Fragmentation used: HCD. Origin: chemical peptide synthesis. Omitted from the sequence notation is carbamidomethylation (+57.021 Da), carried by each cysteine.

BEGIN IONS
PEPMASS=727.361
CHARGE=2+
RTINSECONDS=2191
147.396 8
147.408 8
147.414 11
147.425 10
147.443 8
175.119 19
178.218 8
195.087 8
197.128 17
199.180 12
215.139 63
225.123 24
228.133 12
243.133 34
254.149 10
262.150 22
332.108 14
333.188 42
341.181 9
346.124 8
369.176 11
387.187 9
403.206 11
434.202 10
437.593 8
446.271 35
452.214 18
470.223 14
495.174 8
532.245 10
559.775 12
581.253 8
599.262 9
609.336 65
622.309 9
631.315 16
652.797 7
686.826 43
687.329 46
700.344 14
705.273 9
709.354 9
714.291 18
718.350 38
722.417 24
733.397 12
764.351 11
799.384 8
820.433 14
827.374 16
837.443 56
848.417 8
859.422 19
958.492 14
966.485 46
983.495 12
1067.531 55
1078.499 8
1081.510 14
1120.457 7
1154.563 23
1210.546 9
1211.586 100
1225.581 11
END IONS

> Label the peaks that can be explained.
- y11, 1211.586
- y5, 609.336
- a2, 215.139
- y7, 837.443
- y9, 1067.531
- y8, 966.485
- y3, 333.188
- precursor-H2O^2, 718.350
- y4, 446.271
- b2, 243.133
- b2-H2O, 225.123
- y6, 722.417
- y10, 1154.563
- y2, 262.150
- y1, 175.119
- b7-H2O, 714.291
- b8-H2O, 827.374
- b5-H2O, 470.223
- b4-H2O, 369.176
- b6-H2O, 599.262
- b4, 387.187
- int TED, 346.124

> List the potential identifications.
ELGSTEDIYLASR
Confidence: very high, 99%
Other contenders: none

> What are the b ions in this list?
b2 and b4.

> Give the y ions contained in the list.
y1, y2, y3, y4, y5, y6, y7, y8, y9, y10 and y11.